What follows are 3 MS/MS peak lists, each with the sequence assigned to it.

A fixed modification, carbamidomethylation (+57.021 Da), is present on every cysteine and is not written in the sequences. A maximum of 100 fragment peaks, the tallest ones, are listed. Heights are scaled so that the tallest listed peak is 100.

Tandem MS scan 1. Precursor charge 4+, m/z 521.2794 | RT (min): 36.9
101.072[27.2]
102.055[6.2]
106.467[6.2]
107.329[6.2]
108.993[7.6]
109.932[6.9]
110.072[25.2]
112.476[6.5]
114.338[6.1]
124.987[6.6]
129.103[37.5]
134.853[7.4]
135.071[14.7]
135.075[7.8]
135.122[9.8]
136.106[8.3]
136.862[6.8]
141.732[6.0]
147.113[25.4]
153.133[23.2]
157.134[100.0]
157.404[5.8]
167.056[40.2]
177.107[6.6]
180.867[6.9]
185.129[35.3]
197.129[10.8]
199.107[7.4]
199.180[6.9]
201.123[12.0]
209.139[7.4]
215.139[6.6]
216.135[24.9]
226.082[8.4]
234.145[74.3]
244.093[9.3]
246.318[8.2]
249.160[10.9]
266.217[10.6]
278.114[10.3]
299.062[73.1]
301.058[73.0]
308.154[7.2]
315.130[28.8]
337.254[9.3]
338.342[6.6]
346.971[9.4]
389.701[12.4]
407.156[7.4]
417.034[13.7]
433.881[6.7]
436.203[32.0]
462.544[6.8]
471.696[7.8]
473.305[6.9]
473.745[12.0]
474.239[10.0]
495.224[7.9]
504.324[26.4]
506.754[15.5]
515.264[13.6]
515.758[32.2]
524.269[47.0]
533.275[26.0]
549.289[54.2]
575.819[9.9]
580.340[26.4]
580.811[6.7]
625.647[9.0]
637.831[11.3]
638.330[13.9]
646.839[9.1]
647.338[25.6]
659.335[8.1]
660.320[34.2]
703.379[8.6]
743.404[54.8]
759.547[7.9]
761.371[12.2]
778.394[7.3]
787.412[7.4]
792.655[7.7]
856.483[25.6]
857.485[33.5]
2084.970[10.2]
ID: QNLERHVSTLNIQLSDSK
Estimated confidence: fairly high
Peak identities: 101.072 (a1); 102.055 (imm(E)); 110.072 (imm(H)); 129.103 (y1-H2O); 147.113 (y1); 216.135 (y2-H2O); 226.082 (b2-NH3); 234.145 (y2); 389.701 (b6 2+); 436.203 (y4); 473.745 (b8-H2O 2+); 474.239 (b8-NH3 2+); 524.269 (b9-H2O 2+); 533.275 (b9 2+); 549.289 (y5); 580.811 (b10-H2O 2+); 637.831 (b11-H2O 2+); 638.330 (b11-NH3 2+); 646.839 (b11 2+); 659.335 (y6-H2O); 660.320 (y6-NH3); 703.379 (b12 2+); 761.371 (b6-NH3); 778.394 (b6)

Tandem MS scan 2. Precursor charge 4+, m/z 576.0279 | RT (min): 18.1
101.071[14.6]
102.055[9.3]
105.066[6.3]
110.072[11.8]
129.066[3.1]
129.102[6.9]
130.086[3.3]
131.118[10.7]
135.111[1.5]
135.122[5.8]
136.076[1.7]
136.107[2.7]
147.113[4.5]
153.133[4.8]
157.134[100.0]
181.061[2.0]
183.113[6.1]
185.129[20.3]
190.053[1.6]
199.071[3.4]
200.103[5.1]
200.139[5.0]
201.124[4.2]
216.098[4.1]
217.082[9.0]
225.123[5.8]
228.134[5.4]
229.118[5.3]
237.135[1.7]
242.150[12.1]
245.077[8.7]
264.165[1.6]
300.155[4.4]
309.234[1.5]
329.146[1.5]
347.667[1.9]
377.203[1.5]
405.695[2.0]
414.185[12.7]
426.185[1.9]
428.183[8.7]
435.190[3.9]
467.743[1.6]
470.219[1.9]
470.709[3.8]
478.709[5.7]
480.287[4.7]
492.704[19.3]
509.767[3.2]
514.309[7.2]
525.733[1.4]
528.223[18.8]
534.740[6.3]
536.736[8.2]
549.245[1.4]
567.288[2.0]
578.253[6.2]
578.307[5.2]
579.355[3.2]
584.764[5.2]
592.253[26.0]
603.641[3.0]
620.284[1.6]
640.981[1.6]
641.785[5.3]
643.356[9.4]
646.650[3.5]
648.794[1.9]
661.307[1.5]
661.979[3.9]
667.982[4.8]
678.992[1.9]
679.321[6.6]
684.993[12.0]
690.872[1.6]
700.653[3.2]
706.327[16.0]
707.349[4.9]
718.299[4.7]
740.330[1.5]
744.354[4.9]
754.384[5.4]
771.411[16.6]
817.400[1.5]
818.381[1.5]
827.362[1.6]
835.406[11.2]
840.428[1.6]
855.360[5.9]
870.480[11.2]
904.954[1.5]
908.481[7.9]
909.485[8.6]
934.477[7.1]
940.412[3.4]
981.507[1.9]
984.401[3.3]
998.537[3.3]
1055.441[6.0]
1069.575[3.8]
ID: ALDEETRSHEAQVQEM(+15.99)RQK
Estimated confidence: high
Peak identities: 101.071 (imm(Q)); 102.055 (imm(E)); 110.072 (imm(H)); 129.102 (y1-H2O); 130.086 (y1-NH3); 147.113 (y1); 157.134 (a2); 185.129 (b2); 300.155 (b3); 329.146 (internal EAQ); 467.743 (y7 2+); 514.309 (y4-CH4SO); 567.288 (y9 2+); 578.307 (y4); 584.764 (b10 2+); 620.284 (b11 2+); 643.356 (y5-CH4SO); 667.982 (y16 3+); 706.327 (y17 3+); 707.349 (y5); 771.411 (y6-CH4SO); 817.400 (y6-H2O); 818.381 (y6-NH3); 835.406 (y6); 870.480 (y7-CH4SO); 934.477 (y7); 998.537 (y8-CH4SO); 1069.575 (y9-CH4SO)

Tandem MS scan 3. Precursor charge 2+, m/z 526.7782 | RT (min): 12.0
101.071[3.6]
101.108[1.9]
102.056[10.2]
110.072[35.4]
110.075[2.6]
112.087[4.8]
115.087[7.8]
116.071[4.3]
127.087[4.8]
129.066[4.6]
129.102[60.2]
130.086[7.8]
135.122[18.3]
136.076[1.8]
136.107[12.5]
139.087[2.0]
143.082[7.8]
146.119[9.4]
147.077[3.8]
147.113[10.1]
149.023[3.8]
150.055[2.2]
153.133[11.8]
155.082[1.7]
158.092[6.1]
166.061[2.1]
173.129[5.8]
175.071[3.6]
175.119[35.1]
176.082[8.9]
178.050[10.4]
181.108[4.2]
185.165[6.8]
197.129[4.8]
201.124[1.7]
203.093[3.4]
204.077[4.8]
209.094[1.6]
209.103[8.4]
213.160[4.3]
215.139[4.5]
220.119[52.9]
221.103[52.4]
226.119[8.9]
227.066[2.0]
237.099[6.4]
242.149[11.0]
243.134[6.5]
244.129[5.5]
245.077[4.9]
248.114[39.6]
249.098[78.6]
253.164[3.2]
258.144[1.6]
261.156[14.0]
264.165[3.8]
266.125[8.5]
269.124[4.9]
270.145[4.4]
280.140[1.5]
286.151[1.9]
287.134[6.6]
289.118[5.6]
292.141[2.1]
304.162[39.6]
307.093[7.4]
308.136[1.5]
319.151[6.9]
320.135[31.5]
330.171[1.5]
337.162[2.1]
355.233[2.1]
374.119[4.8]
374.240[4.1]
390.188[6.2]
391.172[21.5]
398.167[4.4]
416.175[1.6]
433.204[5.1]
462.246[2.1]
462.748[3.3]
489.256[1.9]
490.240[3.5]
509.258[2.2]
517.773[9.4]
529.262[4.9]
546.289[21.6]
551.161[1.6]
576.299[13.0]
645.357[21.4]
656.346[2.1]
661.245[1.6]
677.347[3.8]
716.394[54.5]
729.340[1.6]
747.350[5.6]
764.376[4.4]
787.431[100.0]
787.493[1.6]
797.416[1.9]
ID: QHAAVLEER
Estimated confidence: high
Peak identities: 101.071 (a1); 102.056 (imm(E)); 110.072 (imm(H)); 112.087 (imm(R-NH3)); 115.087 (internal AA-CO); 143.082 (internal AA); 158.092 (y1-NH3); 175.119 (y1); 181.108 (internal HA-CO); 185.165 (internal VL-CO); 209.103 (internal HA); 213.160 (internal VL); 215.139 (internal LE-CO); 242.149 (internal AAV); 243.134 (internal LE); 248.114 (b2-H2O); 249.098 (b2-NH3); 266.125 (b2); 280.140 (internal HAA); 286.151 (y2-H2O); 287.134 (y2-NH3); 304.162 (y2); 319.151 (b3-H2O); 320.135 (b3-NH3); 337.162 (b3); 355.233 (internal AAVL); 390.188 (b4-H2O); 391.172 (b4-NH3); 416.175 (y3-NH3); 433.204 (y3); 462.748 (y8 2+); 489.256 (b5-H2O); 490.240 (b5-NH3); 517.773 (parent-H2O 2+); 529.262 (y4-NH3); 546.289 (y4); 645.357 (y5); 716.394 (y6); 787.431 (y7)

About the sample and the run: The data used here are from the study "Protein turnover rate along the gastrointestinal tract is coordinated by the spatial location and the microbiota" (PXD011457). Sample organism: Mus musculus. The sample: treatment: germ-free. enzyme=trypsin. Fragmentation: HCD.